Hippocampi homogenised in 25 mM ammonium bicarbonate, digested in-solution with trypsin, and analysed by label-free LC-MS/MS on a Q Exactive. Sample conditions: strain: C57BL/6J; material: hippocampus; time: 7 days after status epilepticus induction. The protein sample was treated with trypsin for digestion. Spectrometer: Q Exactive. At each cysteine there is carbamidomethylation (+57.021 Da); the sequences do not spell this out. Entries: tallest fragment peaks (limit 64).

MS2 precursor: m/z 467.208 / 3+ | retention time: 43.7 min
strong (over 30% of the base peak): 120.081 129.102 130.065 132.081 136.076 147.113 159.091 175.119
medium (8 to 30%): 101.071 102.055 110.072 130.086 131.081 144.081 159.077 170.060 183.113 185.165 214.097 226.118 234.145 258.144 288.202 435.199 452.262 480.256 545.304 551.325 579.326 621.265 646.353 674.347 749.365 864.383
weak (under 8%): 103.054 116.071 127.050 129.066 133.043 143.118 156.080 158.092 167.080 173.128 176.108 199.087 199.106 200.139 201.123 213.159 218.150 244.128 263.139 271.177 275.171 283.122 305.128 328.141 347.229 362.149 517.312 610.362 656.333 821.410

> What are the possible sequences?
* WWYDKGECGAK [0.99]

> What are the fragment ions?
- 102.055: Imm-E
- 129.102: y1-H2O
- 130.086: y1-NH3
- 133.043: Imm-C(cam)
- 136.076: Imm-Y
- 147.113: y1
- 159.091: Imm-W
- 200.139: y2-H2O
- 201.123: y2-NH3
- 218.150: y2
- 258.144: y3-NH3
- 275.171: y3
- 435.199: y4
- 621.265: y6
- 749.365: y7
- 864.383: y8

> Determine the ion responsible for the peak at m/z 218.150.
Assignment for m/z 218.150: y2, i.e. the last 2 residues (AK), charge 1+.

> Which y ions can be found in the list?
y1, y2, y3, y4, y6, y7 and y8.